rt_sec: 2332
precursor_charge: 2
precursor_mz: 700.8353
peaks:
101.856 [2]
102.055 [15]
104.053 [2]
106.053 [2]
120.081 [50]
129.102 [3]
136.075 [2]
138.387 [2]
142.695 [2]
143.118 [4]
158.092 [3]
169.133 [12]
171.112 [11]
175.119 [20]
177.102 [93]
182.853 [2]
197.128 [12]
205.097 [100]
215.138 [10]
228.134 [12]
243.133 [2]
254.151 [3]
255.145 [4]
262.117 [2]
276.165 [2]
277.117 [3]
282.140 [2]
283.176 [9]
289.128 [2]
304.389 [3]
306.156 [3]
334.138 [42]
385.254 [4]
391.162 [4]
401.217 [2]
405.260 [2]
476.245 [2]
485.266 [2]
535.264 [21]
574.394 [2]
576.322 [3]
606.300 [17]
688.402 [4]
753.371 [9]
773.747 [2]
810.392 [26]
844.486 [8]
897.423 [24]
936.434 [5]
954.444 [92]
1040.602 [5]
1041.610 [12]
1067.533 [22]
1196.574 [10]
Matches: {"GFEIGSGFAGTAMR": "99%"}
Modifications: none; Precursor error: +0.4 ppm; Backbone bonds with an ion: 10 of 13; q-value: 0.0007; Source protein: Chorismate synthase (PCOR1329_LOCUS30406, A0ABN9SKW4); Protein positions: 326-339; Measured neutral mass: 1399.656 Da
Identified fragments:
102.055,imm. E
104.053,imm. M
120.081,imm. F
143.118,internal IG-CO
158.092,y1-NH3
171.112,internal IG
175.119,y1
177.102,a2
205.097,b2
215.138,internal EI-CO
243.133,internal EI
277.117,internal FE
289.128,y2-NH3
306.156,y2
334.138,b3
535.264,y5
606.300,y6
753.371,y7
810.392,y8
897.423,y9
936.434,y10-H2O
954.444,y10
1067.533,y11
1196.574,y12

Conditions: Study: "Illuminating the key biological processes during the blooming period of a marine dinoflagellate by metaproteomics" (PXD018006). The analysed material came from Prorocentrum donghaiense. Sample details: material: cells (field phytoplankton); setting: coastal sea, dinoflagellate bloom area; extract: tryptic peptides, high-pH reversed-phase fraction. Protein cleavage by trypsin. Run on Q Exactive HF, fragmented with HCD.